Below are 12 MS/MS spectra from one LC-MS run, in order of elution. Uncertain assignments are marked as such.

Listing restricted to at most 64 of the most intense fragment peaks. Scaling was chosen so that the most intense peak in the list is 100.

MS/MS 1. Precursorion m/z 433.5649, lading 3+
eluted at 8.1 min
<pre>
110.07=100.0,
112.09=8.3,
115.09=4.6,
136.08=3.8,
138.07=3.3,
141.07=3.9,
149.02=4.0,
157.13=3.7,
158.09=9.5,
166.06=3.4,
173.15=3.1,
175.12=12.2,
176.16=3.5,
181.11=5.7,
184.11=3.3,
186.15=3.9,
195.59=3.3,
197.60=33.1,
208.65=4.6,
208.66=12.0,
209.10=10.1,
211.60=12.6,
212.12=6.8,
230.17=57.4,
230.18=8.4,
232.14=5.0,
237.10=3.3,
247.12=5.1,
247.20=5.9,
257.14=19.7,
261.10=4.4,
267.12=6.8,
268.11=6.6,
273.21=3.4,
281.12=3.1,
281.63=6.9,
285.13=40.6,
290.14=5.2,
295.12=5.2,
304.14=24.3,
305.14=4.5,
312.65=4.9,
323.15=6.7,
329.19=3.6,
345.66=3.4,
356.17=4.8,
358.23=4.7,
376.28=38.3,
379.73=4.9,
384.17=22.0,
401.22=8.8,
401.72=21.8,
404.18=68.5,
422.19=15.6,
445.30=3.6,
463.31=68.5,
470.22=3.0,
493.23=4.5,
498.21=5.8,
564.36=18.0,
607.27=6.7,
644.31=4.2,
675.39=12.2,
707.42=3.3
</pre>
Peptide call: HFHANQTSK[+229.1629] [99%]
Chemical formula: C54[13C]4H88N17[15N]O16
Error: -0.1 ppm
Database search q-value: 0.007
Protein's organism: Homo sapiens
Identified fragments: 110.07: Imm-H, 181.11: internal-HA-28, 209.10: internal-HA, 211.60: b3^2, 230.17: tag ion, 247.12: b4^2, 257.14: a2, 267.12: b2-18, 285.13: b2, 304.14: b5^2, 323.15: internal-HAN, 356.17: internal-FHA, 376.28: y1, 404.18: b3-18, 422.19: b3, 445.30: y2-18, 463.31: y2, 470.22: internal-FHAN, 493.23: b4, 564.36: y3, 607.27: b5, 675.39: y4-17

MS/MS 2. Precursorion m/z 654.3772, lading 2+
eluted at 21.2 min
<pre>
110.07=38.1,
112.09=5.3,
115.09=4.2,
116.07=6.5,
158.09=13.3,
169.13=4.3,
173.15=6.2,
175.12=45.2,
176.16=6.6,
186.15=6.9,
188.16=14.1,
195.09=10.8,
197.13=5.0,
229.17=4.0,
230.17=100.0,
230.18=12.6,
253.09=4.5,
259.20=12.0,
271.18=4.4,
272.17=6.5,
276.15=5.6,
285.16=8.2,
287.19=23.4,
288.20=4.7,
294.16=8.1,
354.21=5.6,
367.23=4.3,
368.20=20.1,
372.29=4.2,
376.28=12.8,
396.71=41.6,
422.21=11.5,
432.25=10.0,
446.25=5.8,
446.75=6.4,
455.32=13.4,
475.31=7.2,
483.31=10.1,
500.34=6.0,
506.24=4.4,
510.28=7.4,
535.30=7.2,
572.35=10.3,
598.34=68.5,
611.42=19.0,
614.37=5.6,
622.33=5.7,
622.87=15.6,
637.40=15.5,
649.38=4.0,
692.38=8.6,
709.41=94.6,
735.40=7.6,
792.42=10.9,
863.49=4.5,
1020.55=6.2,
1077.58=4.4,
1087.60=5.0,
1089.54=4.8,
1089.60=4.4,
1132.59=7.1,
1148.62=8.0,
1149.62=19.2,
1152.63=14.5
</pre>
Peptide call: [+229.1629]-GPVDHGVQIR selected as M+1 [99%]
Chemical formula: C54[13C]4H96N17[15N]O16
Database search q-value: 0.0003
Protein's organism: Homo sapiens
Identified fragments: 110.07: Imm-H, 112.09: Imm-R-17, 158.09: y1-17, 169.13: internal-PV-28, 175.12: y1, 195.09: internal-HG, 197.13: internal-PV, 230.17: tag ion, 253.09: internal-DH, 259.20: a1, 271.18: y2-17, 285.16: internal-GVQ, 287.19: b1, 288.20: y2, 294.16: internal-HGV, 368.20: b5^2, 396.71: b6^2, 422.21: internal-HGVQ, 446.25: b7^2, 446.75: b7^2+i, 455.32: a3, 483.31: b3, 506.24: internal-PVDHG, 510.28: b8^2, 572.35: y5, 598.34: b4, 692.38: y6-17, 709.41: y6, 735.40: b5, 792.42: b6, 1020.55: y9

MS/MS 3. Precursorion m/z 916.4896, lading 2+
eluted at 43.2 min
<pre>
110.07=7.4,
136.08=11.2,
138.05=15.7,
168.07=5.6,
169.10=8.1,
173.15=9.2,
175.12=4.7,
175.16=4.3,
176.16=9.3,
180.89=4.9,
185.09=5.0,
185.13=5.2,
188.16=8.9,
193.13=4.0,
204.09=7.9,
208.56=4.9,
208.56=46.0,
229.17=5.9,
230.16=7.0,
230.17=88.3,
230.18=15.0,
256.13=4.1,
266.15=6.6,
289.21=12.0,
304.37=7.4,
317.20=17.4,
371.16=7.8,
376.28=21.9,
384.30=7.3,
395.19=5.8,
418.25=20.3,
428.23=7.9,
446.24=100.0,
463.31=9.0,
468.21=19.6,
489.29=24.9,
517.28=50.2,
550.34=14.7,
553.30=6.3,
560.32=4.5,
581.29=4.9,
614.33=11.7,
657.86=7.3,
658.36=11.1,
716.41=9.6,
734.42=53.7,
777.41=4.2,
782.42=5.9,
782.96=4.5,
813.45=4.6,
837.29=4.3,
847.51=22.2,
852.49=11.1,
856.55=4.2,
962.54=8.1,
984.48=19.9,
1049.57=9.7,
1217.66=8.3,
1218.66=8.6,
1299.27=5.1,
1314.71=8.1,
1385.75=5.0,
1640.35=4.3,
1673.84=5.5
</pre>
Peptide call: [+229.1629]-SEAPPASDLPSSSK[+229.1629] selected as M+1 [90%]
Chemical formula: C73[13C]8H133N17[15N]2O28
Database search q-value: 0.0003
Protein's organism: Homo sapiens
Identified fragments: 169.10: internal-AP, 185.09: internal-PS, 230.17: tag ion, 256.13: internal-PAS, 266.15: internal-APP, 289.21: a1, 317.20: b1, 371.16: internal-PASD, 376.28: y1, 395.19: internal-EAPP, 418.25: a2, 428.23: b2-18, 446.24: b2, 463.31: y2, 468.21: internal-PPASD, 489.29: a3, 517.28: b3, 550.34: y3, 581.29: internal-PPASDL, 614.33: b4, 657.86: y11^2, 658.36: y11^2+i, 716.41: y5-18, 734.42: y5, 782.42: b6, 847.51: y6, 962.54: y7, 984.48: b8, 1049.57: y8, 1217.66: y10, 1218.66: y10+i, 1314.71: y11, 1385.75: y12

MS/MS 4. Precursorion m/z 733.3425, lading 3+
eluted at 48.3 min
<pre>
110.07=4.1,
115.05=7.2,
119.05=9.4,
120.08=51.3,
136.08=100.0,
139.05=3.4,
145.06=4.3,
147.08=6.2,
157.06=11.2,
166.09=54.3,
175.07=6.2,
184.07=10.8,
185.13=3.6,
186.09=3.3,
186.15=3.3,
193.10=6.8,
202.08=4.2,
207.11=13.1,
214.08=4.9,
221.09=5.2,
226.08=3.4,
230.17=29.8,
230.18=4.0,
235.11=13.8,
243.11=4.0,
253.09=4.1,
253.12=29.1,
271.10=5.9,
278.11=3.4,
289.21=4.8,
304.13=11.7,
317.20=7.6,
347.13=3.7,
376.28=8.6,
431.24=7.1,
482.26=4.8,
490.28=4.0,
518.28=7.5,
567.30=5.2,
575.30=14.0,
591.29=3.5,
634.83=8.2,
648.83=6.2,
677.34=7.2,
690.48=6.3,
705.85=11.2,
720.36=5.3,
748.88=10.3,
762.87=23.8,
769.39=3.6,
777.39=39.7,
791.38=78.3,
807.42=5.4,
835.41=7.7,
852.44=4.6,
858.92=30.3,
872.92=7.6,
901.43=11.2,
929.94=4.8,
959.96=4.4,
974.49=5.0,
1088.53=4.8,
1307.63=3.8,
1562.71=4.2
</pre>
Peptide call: [+229.1629]-SNSGPYR[+28.0313]GGYGGGGGYGGSSF [75%] / something unlisted [25%]
Identified fragments: 115.05: internal-GG, 120.08: Imm-F, 136.08: Imm-Y, 145.06: internal-SG, 147.08: internal-SS-28, 157.06: internal-SS-18, 166.09: y1, 175.07: internal-SS, 184.07: internal-NS-18, 193.10: internal-GY-28, 202.08: internal-NS, 221.09: internal-GY, 230.17: tag ion, 235.11: y2-18, 253.12: y2, 278.11: internal-GGY, 289.21: a1, 317.20: b1, 431.24: b2, 490.28: a3, 518.28: b3, 567.30: b9^2, 575.30: b4, 648.83: b10^2, 677.34: b11^2, 705.85: b12^2, 762.87: b14^2, 791.38: b15^2, 807.42: a6, 835.41: b6, 872.92: b16^2, 901.43: b17^2, 929.94: b18^2

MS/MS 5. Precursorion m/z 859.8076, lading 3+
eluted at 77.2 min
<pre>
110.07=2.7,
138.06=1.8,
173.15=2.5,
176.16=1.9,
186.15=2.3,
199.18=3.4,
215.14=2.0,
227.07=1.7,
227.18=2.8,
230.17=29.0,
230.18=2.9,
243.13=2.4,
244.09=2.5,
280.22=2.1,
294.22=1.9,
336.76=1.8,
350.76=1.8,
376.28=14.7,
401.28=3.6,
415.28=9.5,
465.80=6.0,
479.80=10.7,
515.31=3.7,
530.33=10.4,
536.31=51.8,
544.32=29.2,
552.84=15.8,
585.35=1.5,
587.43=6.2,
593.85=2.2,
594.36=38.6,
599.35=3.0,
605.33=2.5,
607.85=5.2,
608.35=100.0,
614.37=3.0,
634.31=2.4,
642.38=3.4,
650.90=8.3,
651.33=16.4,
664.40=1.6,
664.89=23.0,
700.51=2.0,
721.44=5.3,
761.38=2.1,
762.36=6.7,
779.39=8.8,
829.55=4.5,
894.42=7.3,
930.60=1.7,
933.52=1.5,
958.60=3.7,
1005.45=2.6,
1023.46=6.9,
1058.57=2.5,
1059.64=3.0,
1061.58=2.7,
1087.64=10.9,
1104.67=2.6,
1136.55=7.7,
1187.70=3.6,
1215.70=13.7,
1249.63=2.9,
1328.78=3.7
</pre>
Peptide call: [+229.1629]-K[+229.1629]LEEEQIILEDQN[+0.9840]C[+57.0215]K[+229.1629] [99%]
Chemical formula: C103[13C]12H192N23[15N]3O37S
Error: +1.3 ppm
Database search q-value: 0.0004
Protein's organism: Homo sapiens
Identified fragments: 199.18: internal-II-28, 215.14: internal-LE-28, 227.18: internal-II, 230.17: tag ion, 243.13: internal-LE, 244.09: internal-DQ, 294.22: b1^2, 350.76: b2^2, 376.28: y1, 415.28: b3^2, 479.80: b4^2, 536.31: y2, 544.32: b5^2, 587.43: b1, 599.35: b6-18^2, 608.35: b6^2, 634.31: y3-17, 651.33: y3, 664.89: b7^2, 700.51: b2, 721.44: b8^2, 761.38: y4-18, 762.36: y4-17, 779.39: y4, 829.55: b3, 894.42: y5, 930.60: a4, 958.60: b4, 1005.45: y6-18, 1023.46: y6, 1059.64: a5, 1087.64: b5, 1136.55: y7, 1187.70: a6, 1215.70: b6, 1249.63: y8, 1328.78: b7

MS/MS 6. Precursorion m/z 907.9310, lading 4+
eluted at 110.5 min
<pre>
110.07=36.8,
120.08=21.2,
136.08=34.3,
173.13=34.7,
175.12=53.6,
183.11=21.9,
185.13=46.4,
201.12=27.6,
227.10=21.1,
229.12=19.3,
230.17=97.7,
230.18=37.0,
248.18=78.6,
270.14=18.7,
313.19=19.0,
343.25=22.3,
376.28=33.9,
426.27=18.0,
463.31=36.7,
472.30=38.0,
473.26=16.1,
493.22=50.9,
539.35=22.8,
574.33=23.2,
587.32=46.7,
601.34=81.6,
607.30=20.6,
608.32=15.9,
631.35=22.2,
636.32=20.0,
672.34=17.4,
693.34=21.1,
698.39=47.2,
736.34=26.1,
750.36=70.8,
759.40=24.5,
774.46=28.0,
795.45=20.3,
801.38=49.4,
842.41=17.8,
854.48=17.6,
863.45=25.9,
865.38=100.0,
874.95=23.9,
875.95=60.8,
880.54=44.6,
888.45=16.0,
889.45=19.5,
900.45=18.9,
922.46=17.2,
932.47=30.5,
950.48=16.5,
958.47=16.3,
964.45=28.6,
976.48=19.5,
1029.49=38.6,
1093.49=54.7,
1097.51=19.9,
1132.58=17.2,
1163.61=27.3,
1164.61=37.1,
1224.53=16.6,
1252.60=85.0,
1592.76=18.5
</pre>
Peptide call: [+229.1629]-DLN[+0.9840]QLFQQDSSSRTGEPC[+57.0215]VAELTEENFQR [20%] / [+229.1629]-GC[+57.0215]C[+57.0215]LRLDMGGWGVGGFGTMLEERVQSLEER [15%] / something unlisted [65%]
Identified fragments, taking the likeliest candidate: 120.08: Imm-F, 175.12: y1, 230.17: tag ion, 693.34: y5, 1592.76: y13

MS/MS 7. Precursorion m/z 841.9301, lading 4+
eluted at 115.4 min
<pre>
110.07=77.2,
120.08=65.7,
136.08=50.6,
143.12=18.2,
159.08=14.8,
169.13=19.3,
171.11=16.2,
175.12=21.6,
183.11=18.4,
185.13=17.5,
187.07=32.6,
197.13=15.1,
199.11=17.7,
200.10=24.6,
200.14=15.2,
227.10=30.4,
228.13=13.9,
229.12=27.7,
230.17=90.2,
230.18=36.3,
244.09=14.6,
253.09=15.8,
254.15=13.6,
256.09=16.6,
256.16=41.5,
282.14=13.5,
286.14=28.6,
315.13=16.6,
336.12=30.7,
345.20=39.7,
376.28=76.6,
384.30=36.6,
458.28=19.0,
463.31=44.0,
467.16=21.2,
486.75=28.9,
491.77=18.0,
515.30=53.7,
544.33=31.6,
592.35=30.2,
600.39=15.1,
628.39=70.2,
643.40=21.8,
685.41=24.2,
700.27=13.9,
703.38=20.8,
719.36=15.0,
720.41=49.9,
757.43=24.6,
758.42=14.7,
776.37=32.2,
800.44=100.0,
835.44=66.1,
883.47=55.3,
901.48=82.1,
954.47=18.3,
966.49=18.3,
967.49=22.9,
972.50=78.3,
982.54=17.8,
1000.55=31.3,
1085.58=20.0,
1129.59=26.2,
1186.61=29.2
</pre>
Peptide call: [+229.1629]-DLGLGDTVEGLDAQVVN[+0.9840]GYMIHDQESK[+229.1629] selected as M+2 [90%]
Chemical formula: C139[13C]8H234N34[15N]2O51S
Protein's organism: Homo sapiens
Identified fragments: 110.07: Imm-H, 136.08: Imm-Y, 143.12: internal-LG-28, 159.08: internal-EG-28, 171.11: internal-LG, 187.07: internal-EG, 200.10: internal-AQ, 200.14: internal-QV-28, 228.13: internal-QV, 229.12: internal-VE, 230.17: tag ion, 244.09: internal-DQ, 253.09: internal-HD, 286.14: internal-LGD, 315.13: internal-DAQ, 336.12: internal-N[+0.9840]GY, 345.20: b1, 376.28: y1, 458.28: b2, 463.31: y2, 467.16: internal-N[+0.9840]GYM, 486.75: y6^2, 515.30: b3, 592.35: y3, 600.39: a4, 628.39: b4, 685.41: b5, 703.38: y4-17, 720.41: y4, 776.37: y11^2, 800.44: b6, 835.44: y5, 883.47: b7-18, 901.48: b7, 972.50: y6, 982.54: b8-18, 1000.55: b8, 1085.58: y7, 1129.59: b9, 1186.61: b10

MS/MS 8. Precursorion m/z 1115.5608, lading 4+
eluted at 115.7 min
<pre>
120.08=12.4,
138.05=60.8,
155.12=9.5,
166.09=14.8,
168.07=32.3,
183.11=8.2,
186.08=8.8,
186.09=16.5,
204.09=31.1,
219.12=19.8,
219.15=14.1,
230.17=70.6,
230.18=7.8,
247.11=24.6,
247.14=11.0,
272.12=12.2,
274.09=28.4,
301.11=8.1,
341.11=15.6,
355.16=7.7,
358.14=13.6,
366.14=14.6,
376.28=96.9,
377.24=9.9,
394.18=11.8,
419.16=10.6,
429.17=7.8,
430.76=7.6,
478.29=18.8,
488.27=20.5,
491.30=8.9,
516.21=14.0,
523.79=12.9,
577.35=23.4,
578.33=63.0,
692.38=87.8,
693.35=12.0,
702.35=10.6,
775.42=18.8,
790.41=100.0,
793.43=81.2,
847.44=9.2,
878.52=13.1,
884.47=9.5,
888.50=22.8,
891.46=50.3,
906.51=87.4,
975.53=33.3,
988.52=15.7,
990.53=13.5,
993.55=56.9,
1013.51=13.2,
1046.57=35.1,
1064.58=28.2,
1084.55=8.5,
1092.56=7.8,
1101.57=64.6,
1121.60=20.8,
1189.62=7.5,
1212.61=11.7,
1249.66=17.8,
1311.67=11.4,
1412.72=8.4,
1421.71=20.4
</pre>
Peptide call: [+229.1629]-FTVDTISAGQGDVM[+15.9949]VFVEDPEGNK[+229.1629]EEAQVTPDSDK[+229.1629] selected as M+1 [99%]
Chemical formula: C184[13C]12H308N43[15N]3O69S
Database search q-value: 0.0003
Protein's organism: Homo sapiens
Identified fragments: 120.08: Imm-F, 186.09: internal-GQ, 219.12: internal-VM[+15.9949]-28, 219.15: internal-VF-28, 230.17: tag ion, 247.11: internal-VM[+15.9949], 247.14: internal-VF, 272.12: internal-GDV, 301.11: internal-QGD, 358.14: internal-GQGD, 376.28: y1, 377.24: b1, 394.18: internal-M[+15.9949]VF, 419.16: internal-GDVM[+15.9949], 478.29: b2, 491.30: y2, 577.35: b3, 578.33: y3, 692.38: b4, 693.35: y4, 775.42: b5-18, 790.41: y5, 793.43: b5, 878.52: a6, 884.47: internal-PEGNK[+229.1629]E, 888.50: b6-18, 891.46: y6, 906.51: b6, 975.53: b7-18, 988.52: y14^2, 990.53: y7, 993.55: b7, 1046.57: b8-18, 1064.58: b8, 1092.56: y16-18^2, 1101.57: y16^2, 1121.60: b9, 1189.62: y9, 1249.66: b10, 1421.71: b12

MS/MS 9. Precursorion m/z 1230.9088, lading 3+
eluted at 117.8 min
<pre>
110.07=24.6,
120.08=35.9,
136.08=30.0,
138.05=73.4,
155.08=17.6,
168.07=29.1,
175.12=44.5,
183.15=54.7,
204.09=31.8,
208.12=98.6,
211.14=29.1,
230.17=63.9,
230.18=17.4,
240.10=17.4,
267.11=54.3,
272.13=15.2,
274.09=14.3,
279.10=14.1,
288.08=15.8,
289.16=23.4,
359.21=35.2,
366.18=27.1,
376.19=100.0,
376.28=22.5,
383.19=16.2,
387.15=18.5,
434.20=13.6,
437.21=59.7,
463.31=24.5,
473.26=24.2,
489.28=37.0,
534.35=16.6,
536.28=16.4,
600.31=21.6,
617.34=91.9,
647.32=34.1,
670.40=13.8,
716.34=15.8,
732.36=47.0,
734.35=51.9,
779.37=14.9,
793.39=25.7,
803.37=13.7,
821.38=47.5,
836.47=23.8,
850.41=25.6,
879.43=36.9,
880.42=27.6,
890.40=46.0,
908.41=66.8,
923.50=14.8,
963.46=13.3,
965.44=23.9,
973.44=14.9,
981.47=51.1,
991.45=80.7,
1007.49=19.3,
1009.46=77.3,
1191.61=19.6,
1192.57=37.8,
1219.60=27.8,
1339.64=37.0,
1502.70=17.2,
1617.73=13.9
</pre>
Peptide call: [+229.1629]-ENSSSSSTPLSN[+0.9840]GPLNGDVDYFGQQFDQISNR [50%] / [+229.1629]-ENSSSSSTPLSNGPLN[+0.9840]GDVDYFGQQFDQISNR [30%] / [+229.1629]-ENSSSSSTPLSNGPLNGDVDYFGQQFDQISNR selected as M+1 [10%]
Either deamidation, or the instrument picked a heavier isotope.
Protein's organism: Homo sapiens
Identified fragments, taking the likeliest candidate: 120.08: Imm-F, 136.08: Imm-Y, 155.08: internal-GP, 175.12: y1, 183.15: internal-PL-28, 211.14: internal-PL, 230.17: tag ion, 272.13: y2-17, 279.10: internal-DY, 289.16: y2, 359.21: b1, 376.19: y3, 383.19: internal-N[+0.9840]GPL, 387.15: internal-GDVD, 473.26: b2, 489.28: y4, 600.31: y5-17, 617.34: y5, 647.32: b4, 716.34: b5-18, 732.36: y6, 734.35: b5, 793.39: a6, 803.37: b6-18, 821.38: b6, 879.43: y7, 880.42: a7, 890.40: b7-18, 908.41: b7, 981.47: a8, 991.45: b8-18, 1007.49: y8, 1009.46: b8, 1191.61: a10, 1192.57: y10, 1219.60: b10, 1339.64: y11, 1502.70: y12, 1617.73: y13

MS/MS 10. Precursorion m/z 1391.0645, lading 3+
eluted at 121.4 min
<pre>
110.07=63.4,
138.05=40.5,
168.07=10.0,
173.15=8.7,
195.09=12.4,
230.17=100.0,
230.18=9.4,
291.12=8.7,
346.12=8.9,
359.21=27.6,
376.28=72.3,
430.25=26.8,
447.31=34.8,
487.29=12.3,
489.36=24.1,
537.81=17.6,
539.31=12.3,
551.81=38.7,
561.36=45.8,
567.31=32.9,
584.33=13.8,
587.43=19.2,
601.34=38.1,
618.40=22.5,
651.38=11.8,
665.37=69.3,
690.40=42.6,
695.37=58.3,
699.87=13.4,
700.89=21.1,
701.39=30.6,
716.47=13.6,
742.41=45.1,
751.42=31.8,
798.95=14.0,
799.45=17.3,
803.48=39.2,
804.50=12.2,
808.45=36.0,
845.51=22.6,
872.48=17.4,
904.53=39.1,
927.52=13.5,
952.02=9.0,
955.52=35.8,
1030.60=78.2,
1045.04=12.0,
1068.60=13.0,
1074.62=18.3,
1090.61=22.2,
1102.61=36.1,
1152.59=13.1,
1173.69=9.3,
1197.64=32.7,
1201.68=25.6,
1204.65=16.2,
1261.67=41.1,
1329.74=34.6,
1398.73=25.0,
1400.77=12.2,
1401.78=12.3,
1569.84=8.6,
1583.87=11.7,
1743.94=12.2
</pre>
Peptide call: [+229.1629]-K[+229.1629]EEQEVQATLESEEVDLNAGLHGNWTLENAK[+229.1629] selected as M+2 [99%]
Chemical formula: C172[13C]12H293N44[15N]3O62
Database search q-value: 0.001
Protein's organism: Homo sapiens
Identified fragments: 110.07: Imm-H, 195.09: internal-HG, 230.17: tag ion, 346.12: internal-ESE, 376.28: y1, 447.31: y2, 487.29: b4^2, 551.81: b5^2, 561.36: y3, 587.43: b1, 601.34: b6^2, 665.37: b7^2, 690.40: y4, 699.87: y10^2, 700.89: b8^2, 701.39: b8^2+i, 716.47: b2, 742.41: b9-18^2, 751.42: b9^2, 798.95: b10-18^2, 799.45: b10-18^2+i, 803.48: y5, 845.51: b3, 872.48: b11^2, 904.53: y6, 1045.04: b14^2, 1074.62: a5, 1090.61: y7, 1102.61: b5, 1173.69: a6, 1201.68: b6, 1204.65: y8, 1261.67: y9, 1329.74: b7, 1398.73: y10, 1400.77: b8, 1401.78: b8+i, 1743.94: b11

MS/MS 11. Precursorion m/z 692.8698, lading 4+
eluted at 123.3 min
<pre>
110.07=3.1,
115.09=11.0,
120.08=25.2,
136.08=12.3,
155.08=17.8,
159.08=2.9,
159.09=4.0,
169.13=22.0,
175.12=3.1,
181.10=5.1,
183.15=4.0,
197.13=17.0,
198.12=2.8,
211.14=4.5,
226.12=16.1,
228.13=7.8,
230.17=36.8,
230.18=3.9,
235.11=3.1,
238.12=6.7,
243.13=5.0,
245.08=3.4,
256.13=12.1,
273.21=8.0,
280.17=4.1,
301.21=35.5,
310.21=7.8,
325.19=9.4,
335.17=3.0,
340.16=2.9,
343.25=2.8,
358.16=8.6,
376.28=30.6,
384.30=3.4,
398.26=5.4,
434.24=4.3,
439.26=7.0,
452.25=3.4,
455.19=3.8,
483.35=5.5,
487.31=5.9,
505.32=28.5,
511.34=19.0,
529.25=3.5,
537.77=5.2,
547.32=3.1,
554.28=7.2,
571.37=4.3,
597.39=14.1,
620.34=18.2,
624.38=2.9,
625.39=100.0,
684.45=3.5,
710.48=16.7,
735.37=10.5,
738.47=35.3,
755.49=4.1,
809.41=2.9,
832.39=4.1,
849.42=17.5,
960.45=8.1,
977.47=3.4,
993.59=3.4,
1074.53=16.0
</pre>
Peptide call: [+229.1629]-APLNIPGTPVLEDFPQNDDEK[+229.1629] selected as M+1 [99%]
Chemical formula: C118[13C]8H197N27[15N]2O40
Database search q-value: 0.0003
Protein's organism: Homo sapiens
Identified fragments: 120.08: Imm-F, 155.08: internal-PG, 159.08: internal-GT, 169.13: internal-PV-28, 183.15: internal-PL-28, 197.13: internal-PV, 198.12: internal-PQ-28, 211.14: internal-PL, 226.12: internal-PQ, 228.13: internal-LN, 230.17: tag ion, 238.12: internal-PGT-18, 243.13: internal-LE, 245.08: internal-ED, 256.13: internal-PGT, 273.21: a1, 301.21: b1, 310.21: internal-PVL, 325.19: internal-PLN, 340.16: internal-PQN, 358.16: internal-LED, 376.28: y1, 398.26: b2, 439.26: internal-PVLE, 452.25: internal-PGTPV, 455.19: internal-PQND, 483.35: a3, 487.31: y2-18, 505.32: y2, 511.34: b3, 529.25: y7-17^2, 537.77: y7^2, 554.28: internal-PVLED, 597.39: a4, 620.34: y3, 625.39: b4, 710.48: a5, 735.37: y4, 738.47: b5, 832.39: y5-17, 849.42: y5, 960.45: y6-17, 977.47: y6, 993.59: b8, 1074.53: y7

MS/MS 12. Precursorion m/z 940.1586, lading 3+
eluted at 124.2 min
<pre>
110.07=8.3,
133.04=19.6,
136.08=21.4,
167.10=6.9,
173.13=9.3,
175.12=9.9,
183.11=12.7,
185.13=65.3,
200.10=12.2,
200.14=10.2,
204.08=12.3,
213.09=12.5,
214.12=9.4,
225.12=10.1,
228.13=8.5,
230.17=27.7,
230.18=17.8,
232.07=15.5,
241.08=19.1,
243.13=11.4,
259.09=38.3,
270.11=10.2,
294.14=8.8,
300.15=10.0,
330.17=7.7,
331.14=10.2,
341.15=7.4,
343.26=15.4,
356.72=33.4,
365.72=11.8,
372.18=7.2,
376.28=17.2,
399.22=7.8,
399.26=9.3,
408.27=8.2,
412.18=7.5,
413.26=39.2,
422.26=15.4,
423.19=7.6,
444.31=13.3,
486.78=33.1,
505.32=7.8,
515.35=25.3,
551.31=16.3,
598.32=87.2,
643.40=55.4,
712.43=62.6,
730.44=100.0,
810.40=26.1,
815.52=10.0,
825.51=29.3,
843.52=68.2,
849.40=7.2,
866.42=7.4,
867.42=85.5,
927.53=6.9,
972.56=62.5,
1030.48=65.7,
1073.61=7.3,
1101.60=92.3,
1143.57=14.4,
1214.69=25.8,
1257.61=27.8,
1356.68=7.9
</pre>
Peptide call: no reliable match

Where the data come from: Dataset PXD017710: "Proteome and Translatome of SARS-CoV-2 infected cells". Taxonomy: Homo sapiens. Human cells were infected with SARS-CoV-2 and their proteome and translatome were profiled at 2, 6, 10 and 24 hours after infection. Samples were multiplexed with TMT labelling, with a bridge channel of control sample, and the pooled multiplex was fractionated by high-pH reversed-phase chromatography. The sample: run type: fraction series; material: cells; fraction: 3. The peptides come from proteins digested with trypsin. Mass spectrometer Q Exactive HF, fragmentation HCD.